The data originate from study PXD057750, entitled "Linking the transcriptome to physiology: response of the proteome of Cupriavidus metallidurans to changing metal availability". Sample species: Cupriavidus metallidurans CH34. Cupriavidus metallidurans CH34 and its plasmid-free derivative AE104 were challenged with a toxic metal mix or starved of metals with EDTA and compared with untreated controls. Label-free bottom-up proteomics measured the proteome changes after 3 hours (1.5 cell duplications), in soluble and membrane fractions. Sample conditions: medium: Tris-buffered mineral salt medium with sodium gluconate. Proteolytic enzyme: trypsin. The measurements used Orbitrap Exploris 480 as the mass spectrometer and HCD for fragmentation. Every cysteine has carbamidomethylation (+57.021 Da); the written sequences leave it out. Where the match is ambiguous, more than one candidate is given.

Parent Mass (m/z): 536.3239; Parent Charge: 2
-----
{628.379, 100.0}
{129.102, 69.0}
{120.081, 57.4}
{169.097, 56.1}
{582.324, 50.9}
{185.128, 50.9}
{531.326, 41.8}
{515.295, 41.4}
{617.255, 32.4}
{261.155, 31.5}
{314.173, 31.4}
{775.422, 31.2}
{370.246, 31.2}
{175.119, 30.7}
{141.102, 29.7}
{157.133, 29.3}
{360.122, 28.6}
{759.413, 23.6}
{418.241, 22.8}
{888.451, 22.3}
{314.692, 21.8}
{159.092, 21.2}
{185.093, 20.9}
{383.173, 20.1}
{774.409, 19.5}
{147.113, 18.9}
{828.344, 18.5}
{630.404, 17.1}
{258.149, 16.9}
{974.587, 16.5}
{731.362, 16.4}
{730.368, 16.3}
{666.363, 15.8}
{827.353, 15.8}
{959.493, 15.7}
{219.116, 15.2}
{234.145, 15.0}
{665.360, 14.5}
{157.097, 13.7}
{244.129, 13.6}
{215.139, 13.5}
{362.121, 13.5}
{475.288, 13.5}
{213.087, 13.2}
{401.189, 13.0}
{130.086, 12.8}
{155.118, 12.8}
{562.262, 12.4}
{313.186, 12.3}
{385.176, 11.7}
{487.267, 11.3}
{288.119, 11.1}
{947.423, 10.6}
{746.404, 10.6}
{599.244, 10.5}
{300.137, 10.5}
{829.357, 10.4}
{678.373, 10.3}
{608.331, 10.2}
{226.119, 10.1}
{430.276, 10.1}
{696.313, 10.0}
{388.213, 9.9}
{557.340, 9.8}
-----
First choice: PSGVTLLAVSK 0.50
Observed mass: 1070.633 Da
Peak assignments:
| m/z | ion |
|---|---|
| 147.11 | y1 |
| 234.15 | y2 |
| 974.59 | y10 |
| 185.09 | b2 |
| 129.10 | y1-H2O |
| 130.09 | y1-NH3 |
| 157.10 | a2 |